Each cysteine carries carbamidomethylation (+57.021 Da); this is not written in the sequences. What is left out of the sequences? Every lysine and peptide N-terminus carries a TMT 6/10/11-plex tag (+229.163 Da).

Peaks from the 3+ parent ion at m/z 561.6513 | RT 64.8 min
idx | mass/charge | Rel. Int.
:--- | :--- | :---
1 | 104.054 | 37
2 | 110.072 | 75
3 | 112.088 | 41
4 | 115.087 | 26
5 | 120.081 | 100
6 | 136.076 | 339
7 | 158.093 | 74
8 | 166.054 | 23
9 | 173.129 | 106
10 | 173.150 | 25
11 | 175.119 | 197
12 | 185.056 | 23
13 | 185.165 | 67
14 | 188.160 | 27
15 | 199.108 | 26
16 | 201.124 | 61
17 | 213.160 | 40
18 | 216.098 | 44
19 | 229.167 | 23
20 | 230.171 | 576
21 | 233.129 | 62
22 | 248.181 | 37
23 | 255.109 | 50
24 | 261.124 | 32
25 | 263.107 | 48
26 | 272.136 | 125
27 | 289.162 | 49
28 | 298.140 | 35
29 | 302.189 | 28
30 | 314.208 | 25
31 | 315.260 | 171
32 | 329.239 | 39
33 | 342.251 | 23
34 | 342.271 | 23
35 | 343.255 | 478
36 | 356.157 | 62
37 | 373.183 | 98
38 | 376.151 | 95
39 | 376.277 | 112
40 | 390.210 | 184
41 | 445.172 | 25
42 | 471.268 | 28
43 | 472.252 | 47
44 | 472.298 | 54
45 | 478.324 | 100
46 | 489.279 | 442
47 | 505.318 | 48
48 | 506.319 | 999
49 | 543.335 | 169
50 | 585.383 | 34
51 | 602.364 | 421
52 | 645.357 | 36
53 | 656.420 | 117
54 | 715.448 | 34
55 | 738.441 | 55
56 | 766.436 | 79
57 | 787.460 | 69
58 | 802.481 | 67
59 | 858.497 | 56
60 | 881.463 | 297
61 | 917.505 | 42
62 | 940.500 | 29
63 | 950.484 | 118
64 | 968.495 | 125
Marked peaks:
175.119	y1 +R
289.162	y2 +N
390.210	y3 +T
489.279	y4 +V
602.364	y5 +I
715.448	y6 +L
802.481	y7 +S
917.505	y8 +D
343.255	b1 +I
506.319	b2 +Y
766.436	b4 +PY
881.463	b5 +D
968.495	b6 +S
158.093	y1-NH3
272.136	y2-NH3
373.183	y3-NH3
471.268	y4-H2O
472.252	y4-NH3
950.484	b6-H2O
315.260	a1
478.324	a2
738.441	a4
940.500	a6
173.129	int. SL-CO
185.165	int. IV-CO
201.124	int. SL
213.160	int. IV
216.098	int. TN
233.129	int. YP-CO
261.124	int. YP
314.208	int. SLI
376.151	int. PYD
112.088	immonium R-NH3
136.076	immonium Y
230.171	intact tag
Likeliest peptide: IYPYDSLIVTNR - almost certain, 99%
Modified residues: only the fixed ones | Molecular formula: C75[13C]4H124N17[15N]O22 | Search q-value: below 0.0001 | Protein match: Actin-binding LIM protein 2 (Ablim2, Q8BL65) | Position in protein: 549-560 | Measured neutral mass: 1681.932 Da | Order taken from the database: P3-Y4

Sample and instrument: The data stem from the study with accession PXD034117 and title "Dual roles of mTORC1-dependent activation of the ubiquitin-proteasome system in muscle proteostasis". The material is from Mus musculus. Gastrocnemius or tibialis anterior lysed in SDC, trypsin digested, TMT 10-plex labeled, high-pH fractionated into 12 fractions; nanoLC (EASY-nLC 1000, C18, 90 min gradient) on Q Exactive HF, HCD. Recorded for this sample: material: skeletal muscle. Digestion was done with trypsin. Acquisition instrument: Q Exactive HF.